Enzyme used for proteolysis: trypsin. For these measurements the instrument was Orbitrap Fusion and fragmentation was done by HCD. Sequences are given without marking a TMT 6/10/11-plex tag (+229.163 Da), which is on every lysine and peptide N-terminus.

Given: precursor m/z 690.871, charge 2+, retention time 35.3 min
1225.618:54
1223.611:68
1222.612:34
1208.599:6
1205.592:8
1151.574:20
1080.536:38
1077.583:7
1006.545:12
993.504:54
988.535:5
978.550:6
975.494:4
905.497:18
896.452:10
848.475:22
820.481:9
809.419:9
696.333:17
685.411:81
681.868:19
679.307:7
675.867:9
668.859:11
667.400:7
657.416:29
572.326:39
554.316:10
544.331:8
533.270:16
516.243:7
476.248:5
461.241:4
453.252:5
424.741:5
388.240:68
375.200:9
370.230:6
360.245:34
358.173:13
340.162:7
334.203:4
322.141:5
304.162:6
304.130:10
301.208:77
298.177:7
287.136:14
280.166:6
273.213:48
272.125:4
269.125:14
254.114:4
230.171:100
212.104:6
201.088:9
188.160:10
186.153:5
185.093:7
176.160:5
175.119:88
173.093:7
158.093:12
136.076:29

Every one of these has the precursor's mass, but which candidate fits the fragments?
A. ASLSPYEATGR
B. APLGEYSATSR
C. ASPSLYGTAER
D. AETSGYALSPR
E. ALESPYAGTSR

Choose C, ASPSLYGTAER. Matched b and y fragment ions: 9 for A, 3 for B, 18 for C, 4 for D and 3 for E.

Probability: 99%
Fragment ions: 136.076: imm(Y) | 158.093: y1-NH3 | 173.093: internal TA | 175.119: y1 | 185.093: internal SP | 201.088: internal AE | 230.171: tag ion | 254.114: internal SPS-H2O | 272.125: internal SPS | 273.213: a1 | 280.166: internal PSL-H2O | 287.136: y2-NH3 | 298.177: internal PSL | 301.208: b1 | 304.130: internal YGT-H2O | 304.162: y2 | 322.141: internal YGT | 358.173: y3-NH3 | 360.245: a2 | 370.230: b2-H2O | 375.200: y3 | 388.240: b2 | 461.241: internal PSLY | 476.248: y4 | 516.243: y5-NH3 | 533.270: y5 | 544.331: a4 | 554.316: b4-H2O | 572.326: b4 | 657.416: a5 | 667.400: b5-H2O | 679.307: y6-NH3 | 681.868: precursor-H2O++ | 685.411: b5 | 696.333: y6 | 809.419: y7 | 820.481: a6 | 848.475: b6 | 896.452: y8 | 905.497: b7 | 975.494: y9-H2O | 978.550: a8 | 988.535: b8-H2O | 993.504: y9 | 1006.545: b8 | 1077.583: b9 | 1080.536: y10